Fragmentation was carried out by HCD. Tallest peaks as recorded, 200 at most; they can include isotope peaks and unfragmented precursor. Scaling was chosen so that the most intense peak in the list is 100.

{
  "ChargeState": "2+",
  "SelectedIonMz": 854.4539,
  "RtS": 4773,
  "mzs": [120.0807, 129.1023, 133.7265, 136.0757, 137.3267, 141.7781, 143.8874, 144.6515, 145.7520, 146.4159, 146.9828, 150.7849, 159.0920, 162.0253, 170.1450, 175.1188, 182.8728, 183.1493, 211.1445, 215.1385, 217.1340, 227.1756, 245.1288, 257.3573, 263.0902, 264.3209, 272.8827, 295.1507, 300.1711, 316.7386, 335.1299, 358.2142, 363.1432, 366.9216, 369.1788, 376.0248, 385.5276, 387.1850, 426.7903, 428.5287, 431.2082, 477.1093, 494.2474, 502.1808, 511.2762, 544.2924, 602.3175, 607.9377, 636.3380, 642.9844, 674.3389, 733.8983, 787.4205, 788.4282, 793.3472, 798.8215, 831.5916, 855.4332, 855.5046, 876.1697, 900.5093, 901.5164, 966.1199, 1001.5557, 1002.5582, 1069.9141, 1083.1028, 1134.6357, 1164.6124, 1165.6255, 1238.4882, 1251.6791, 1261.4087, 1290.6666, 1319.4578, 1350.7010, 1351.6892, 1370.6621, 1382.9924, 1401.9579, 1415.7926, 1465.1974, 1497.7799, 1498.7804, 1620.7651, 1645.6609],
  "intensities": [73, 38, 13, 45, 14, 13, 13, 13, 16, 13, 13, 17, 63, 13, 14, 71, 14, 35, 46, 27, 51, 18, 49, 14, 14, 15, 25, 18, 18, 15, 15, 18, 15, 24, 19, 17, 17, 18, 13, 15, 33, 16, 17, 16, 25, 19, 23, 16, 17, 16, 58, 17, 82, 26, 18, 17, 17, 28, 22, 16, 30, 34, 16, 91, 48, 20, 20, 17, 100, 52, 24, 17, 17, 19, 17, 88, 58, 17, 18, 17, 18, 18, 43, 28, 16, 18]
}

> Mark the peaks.
175.12 = y1 +R, 511.28 = y4 +QAH, 674.34 = y5 +Y, 787.42 = y6 +L, 900.51 = y7 +L, 1001.56 = y8 +T, 1164.61 = y9 +Y, 1350.70 = y10 +W, 1497.78 = y11 +F, 211.14 = b2 +LP, 358.21 = b3 +F, 544.29 = b4 +W, 295.15 = y2-NH3, 494.25 = y4-NH3, 183.15 = a2, 215.14 = int. TL, 217.13 = int. PF-CO, 227.18 = int. LL, 245.13 = int. PF, 431.21 = int. PFW, 120.08 = imm F, 136.08 = imm Y, 159.09 = imm W, 788.43 = y6 isotope, 1002.56 = y8 isotope, 1165.63 = y9 isotope, 1498.78 = y11 isotope

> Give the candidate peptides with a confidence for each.
LPFWYTLLYQAHR, probability 99%